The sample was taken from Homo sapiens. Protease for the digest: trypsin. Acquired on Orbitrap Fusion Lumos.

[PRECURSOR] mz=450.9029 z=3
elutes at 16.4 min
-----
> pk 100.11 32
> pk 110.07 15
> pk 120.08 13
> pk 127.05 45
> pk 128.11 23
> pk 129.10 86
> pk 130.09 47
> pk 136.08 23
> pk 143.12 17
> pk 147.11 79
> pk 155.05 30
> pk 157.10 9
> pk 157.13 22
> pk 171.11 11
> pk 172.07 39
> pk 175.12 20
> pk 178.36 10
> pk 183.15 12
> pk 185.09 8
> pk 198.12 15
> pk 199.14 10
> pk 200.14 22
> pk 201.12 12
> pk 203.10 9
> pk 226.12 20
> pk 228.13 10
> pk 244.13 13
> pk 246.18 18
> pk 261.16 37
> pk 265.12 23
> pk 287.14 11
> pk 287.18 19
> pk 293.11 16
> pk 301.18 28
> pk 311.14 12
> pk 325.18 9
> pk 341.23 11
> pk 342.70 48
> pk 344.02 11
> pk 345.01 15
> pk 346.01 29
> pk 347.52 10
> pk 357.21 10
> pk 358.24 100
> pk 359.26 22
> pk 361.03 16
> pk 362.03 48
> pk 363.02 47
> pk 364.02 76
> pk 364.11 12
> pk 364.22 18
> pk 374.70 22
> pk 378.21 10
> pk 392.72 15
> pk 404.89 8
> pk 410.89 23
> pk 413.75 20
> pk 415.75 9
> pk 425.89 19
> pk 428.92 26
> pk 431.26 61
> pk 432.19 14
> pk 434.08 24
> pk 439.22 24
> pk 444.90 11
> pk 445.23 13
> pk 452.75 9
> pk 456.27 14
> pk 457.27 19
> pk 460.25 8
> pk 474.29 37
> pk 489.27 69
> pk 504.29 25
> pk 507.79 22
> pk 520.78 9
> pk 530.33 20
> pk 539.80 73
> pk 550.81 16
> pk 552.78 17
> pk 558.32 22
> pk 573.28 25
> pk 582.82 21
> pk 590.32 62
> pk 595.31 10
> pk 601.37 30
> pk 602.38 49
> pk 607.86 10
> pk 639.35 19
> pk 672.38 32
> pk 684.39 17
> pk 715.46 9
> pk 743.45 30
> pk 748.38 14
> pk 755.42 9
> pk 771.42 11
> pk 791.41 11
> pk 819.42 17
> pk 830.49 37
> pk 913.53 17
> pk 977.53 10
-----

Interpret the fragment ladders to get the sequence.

A precursor at m/z 450.9029 with charge 3+ means a neutral mass of 1349.687 Da.

Start at 19.018 (water plus a proton) and follow the y series from the C-terminus:
y1 147.11: +128.09 = K
y2 246.18: +99.07 = V
y3 359.26: +113.08 = L/I
y4 474.29: +115.03 = D
y5 602.38: +128.09 = K
y6 715.46: +113.08 = L/I
y7 830.49: +115.03 = D
y8 977.53: +147.04 = M(+15.99)
Interval from the last y ion to the full peptide (MH+): 373.16 = a gap, left open

These steps get as far as <373.16>M(+15.99)DLKDLVK, leaving the gaps open. Leu and Ile weigh the same, so both are written L.

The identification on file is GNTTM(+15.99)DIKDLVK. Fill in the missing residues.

373.16 Da is GNTT, whose residues add up to 373.160.
Peptide mass: 1349.686 Da (calculated).

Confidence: confident, 99%
Ions assigned: 147.11 y1 +K, 246.18 y2 +V, 359.26 y3 +L, 474.29 y4 +D, 602.38 y5 +K, 715.46 y6 +I, 358.24 y6^2, 830.49 y7 +D, 415.75 y7^2, 977.53 y8 +M(+15.99), 489.27 y8^2, 539.80 y9^2 +T, 590.32 y10^2 +T, 172.07 b2 +GN, 129.10 y1-H2O, 130.09 y1-NH3, 457.27 y4-NH3, 913.53 y8-CH4SO, 507.79 y9-CH4SO^2, 558.32 y10-CH4SO^2, 155.05 b2-NH3, 444.90 p-H2O^3, 445.23 p-NH3^3, 357.21 DIK internal, 364.11 TM(+15.99)D internal